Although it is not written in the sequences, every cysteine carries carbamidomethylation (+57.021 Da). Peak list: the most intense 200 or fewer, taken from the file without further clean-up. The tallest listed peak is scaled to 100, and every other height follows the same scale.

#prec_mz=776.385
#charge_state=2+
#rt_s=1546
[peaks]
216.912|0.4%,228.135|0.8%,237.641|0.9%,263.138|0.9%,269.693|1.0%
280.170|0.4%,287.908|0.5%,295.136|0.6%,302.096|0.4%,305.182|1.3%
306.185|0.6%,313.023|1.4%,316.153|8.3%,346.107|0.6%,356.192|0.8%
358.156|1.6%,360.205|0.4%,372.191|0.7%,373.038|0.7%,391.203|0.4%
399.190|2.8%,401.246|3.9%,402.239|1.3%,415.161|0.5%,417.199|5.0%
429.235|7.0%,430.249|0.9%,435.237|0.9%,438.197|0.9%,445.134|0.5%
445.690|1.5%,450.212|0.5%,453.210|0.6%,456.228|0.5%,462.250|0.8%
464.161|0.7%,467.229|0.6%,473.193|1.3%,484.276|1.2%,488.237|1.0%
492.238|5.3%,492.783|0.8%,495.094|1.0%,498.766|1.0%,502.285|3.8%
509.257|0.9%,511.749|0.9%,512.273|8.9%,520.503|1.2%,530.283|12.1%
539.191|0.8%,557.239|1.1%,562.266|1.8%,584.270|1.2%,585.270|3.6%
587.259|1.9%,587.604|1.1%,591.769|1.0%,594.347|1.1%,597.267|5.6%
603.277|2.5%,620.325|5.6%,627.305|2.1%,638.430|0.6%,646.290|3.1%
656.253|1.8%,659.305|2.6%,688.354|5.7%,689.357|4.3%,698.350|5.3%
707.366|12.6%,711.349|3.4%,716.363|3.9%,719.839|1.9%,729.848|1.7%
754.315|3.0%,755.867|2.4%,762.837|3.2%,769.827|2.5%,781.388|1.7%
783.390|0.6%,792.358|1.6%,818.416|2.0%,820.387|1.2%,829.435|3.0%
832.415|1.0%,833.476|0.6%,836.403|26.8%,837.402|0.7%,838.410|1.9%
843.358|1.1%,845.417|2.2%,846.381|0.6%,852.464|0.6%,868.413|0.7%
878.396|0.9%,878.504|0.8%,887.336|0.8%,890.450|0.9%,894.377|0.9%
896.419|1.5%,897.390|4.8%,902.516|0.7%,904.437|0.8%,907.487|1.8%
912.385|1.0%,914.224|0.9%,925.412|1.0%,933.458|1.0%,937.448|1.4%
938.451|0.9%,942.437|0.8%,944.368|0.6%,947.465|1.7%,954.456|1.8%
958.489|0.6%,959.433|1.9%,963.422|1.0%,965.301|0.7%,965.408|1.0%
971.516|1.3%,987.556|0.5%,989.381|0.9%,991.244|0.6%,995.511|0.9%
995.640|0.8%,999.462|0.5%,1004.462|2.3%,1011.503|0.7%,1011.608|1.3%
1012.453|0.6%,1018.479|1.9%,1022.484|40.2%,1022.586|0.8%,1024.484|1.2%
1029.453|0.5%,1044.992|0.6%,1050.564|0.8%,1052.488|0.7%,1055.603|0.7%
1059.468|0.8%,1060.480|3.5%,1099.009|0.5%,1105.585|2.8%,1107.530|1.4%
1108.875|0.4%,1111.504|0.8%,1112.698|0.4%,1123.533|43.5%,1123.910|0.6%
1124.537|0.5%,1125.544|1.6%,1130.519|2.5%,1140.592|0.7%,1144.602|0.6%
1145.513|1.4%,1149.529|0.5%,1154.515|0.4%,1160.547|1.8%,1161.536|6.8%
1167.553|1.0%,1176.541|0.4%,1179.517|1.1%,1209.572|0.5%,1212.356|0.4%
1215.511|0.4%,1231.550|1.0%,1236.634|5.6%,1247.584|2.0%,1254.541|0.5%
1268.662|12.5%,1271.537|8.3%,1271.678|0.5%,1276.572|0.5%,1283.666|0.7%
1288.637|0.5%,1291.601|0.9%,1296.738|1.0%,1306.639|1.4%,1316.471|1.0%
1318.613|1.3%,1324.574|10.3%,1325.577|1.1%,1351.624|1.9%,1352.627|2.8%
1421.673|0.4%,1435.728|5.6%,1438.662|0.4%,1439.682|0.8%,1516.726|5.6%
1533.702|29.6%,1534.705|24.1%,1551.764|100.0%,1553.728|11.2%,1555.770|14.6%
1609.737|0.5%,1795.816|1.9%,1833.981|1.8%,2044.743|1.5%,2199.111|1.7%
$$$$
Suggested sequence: LSDITWESDTVASK (very strong)
Modifications: none
Molecular formula: C67H106N16O26
Intensity explained: 49%
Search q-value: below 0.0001
Order not fixed by the main ion series: D9-V11, S13-K14
Peak labels: 305.182 y3; 620.325 y6; 707.366 y7; 836.403 y8; 1022.484 y9; 511.749 y9^2; 1123.533 y10; 562.266 y10^2; 1236.634 y11; 1351.624 y12; 1438.662 y13; 719.839 y13^2; 316.153 b3; 429.235 b4; 530.283 b5; 716.363 b6; 845.417 b7; 1247.584 b11; 1318.613 b12; 1004.462 y9-18; 512.273 b5-18; 698.350 b6-18; 1029.453 b9-18; 1130.519 b10-18; 502.285 a5; 1551.764 parent; 417.199 int(SDIT); 306.185 y3+i; 837.402 y8+i; 1124.537 y10+i; 1352.627 y12+i
Further peaks fit a co-eluting peptide: GAVYTYDAIGSYDR (2+), giving 228.135 b3; 453.210 y3; 597.267 y5; 781.388 y7; 896.419 y8; 954.456 b9

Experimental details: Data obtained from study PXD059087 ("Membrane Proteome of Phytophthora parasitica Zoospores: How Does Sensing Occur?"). Source species: Phytophthora nicotianae. Recorded for this sample: material: zoospore flagella membrane fraction; time: zoospore stage; medium: V8 liquid medium, then 2% water agar for 7 days, zoospores released in water; extract: membrane-enriched (Mem-PER), SDS-PAGE gel band in-gel tryptic digest. The proteins underwent trypsin digestion. Spectrometer: timsTOF Pro.